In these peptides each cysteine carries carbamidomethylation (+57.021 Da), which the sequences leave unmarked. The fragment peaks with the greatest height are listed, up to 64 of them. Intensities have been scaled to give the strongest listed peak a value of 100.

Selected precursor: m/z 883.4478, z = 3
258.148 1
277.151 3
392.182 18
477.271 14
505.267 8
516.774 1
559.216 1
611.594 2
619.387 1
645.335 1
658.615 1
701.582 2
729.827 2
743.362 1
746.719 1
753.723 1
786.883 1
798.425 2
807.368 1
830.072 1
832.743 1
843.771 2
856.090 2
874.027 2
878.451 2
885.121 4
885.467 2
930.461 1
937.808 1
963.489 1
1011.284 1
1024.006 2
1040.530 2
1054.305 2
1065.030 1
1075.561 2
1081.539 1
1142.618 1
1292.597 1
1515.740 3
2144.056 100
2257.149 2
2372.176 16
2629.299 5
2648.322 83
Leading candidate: YLDIPK(+86.04)M(+15.99)LDAEDIVNTARPDEK
Reliability: 0.40
Interpreted peaks: 258.148 [y2-H2O], 277.151 [b2], 392.182 [b3], 477.271 [a4], 505.267 [b4], 786.883 [y14++], 930.461 [y8], 963.489 [b7], 1024.006 [y17++], 1142.618 [y10], 2144.056 [y18], 2257.149 [y19], 2372.176 [y20], 2648.322 [parent]

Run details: This one is from Mus musculus. Recorded for this sample: material: kidney. Protein cleavage by trypsin. Which instrument? timsTOF Pro. Fragments with a clear isotope pattern were recalculated as singly charged ions.